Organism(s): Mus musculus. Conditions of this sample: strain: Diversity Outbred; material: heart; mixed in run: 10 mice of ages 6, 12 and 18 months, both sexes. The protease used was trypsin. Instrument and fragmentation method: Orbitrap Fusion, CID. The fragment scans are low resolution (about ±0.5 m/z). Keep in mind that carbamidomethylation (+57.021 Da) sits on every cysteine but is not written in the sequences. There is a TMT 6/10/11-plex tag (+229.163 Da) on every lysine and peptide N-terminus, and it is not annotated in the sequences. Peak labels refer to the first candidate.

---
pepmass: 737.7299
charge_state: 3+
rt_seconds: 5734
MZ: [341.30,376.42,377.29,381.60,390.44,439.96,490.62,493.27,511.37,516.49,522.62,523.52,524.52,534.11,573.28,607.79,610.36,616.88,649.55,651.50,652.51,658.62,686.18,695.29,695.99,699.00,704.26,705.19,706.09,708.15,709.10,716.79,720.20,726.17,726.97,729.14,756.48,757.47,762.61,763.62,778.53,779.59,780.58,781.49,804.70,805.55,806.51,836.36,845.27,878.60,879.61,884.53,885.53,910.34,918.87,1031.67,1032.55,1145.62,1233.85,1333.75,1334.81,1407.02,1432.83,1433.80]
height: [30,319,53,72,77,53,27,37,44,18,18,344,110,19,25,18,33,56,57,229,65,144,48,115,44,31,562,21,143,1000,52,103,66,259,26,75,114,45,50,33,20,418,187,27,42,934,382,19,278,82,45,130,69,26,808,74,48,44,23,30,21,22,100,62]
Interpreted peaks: 376.42 (y1), 523.52 (y2), 651.50 (y3), 779.59 (y4), 390.44 (y4^2+), 878.60 (y5), 439.96 (y5^2+), 704.26 (y10^2+), 805.55 (b5), 1031.67 (b7), 1145.62 (b8), 616.88 (b9^2+), 1333.75 (b10), 1432.83 (b11), 716.79 (b11^2+), 845.27 (b13^2+), 918.87 (b14^2+), 762.61 (y4-NH3), 884.53 (b6-H2O), 658.62 (b10-H2O^2+), 708.15 (b11-H2O^2+), 695.29 (y10-H2O^2+ or y10-NH3^2+), 377.29 (y1 isotope), 524.52 (y2 isotope), 652.51 (y3 isotope), 780.58 (y4 isotope), 806.51 (b5 isotope), 879.61 (y5 isotope), 885.53 (b6-H2O isotope), 1032.55 (b7 isotope), 1334.81 (b10 isotope), 1433.80 (b11 isotope)
Best candidate: EEFAVPENSTVQQFK
Estimated probability: 0.99
Not ruled out: none
Mods: only the fixed ones | Elemental formula: C94[13C]8H157N21[15N]2O31 | Theoretical neutral mass: 2210.1625 Da | Precursor error: +2.4 ppm | Share of listed intensity explained: 82% | Protein: Ubiquilin-2 (Ubqln2, Q9QZM0) | Species: Mus musculus | Stretches of unproven order: E1-V5, P6-E7